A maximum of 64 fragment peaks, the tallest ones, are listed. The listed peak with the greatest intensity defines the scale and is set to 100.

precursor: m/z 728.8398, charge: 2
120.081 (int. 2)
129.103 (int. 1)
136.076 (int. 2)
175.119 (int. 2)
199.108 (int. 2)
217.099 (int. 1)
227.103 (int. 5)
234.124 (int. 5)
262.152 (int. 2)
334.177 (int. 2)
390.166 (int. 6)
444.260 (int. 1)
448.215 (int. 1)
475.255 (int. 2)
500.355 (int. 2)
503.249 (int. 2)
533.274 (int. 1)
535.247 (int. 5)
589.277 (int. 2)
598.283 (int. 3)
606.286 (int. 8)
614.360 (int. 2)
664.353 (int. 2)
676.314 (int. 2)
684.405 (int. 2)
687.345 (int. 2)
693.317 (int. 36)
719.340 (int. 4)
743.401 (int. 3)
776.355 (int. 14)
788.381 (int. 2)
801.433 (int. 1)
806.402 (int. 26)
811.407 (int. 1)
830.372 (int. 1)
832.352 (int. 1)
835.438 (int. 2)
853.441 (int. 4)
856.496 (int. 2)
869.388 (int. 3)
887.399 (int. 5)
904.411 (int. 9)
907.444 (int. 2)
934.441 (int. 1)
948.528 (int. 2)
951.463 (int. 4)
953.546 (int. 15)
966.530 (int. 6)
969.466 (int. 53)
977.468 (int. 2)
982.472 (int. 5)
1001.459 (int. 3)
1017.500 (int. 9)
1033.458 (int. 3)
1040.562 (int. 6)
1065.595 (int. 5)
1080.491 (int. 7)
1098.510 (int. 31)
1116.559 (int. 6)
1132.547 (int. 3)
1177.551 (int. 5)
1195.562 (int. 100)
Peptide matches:
  NFPEYLSASGESR	99%
PTMs: none | Bonds covered: 10 of 12 | Protein's organism: Toxoplasma gondii | Observed mass: 1455.665 Da | Residues the ladder does not order: N1-F2, G10-E11
Matched peaks: 175.119 y1, 262.152 y2, 448.215 y4, 535.247 y5, 606.286 y6, 693.317 y7, 806.402 y8, 969.466 y9, 1098.510 y10, 1195.562 y11, 598.283 y11++, 951.463 y9-H2O, 1080.491 y10-H2O, 1177.551 y11-H2O, 589.277 y11-H2O++, 234.124 a2, 199.108 int(PE-CO), 227.103 int(PE), 390.166 int(PEY), 503.249 int(PEYL), 120.081 imm(F), 136.076 imm(Y)
Likely co-fragmented peptide: SAEESPLEGLPATR, 2+, precursor 728.87. Ions: 444.260 y4, 614.360 y6, 743.401 y7, 856.496 y8, 953.546 y9

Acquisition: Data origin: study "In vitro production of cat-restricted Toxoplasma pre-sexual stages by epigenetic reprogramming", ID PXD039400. Species in the dataset: Homo sapiens and Toxoplasma gondii RH. Proteins were subjected to digestion with trypsin. Acquisition was done on Q Exactive HF.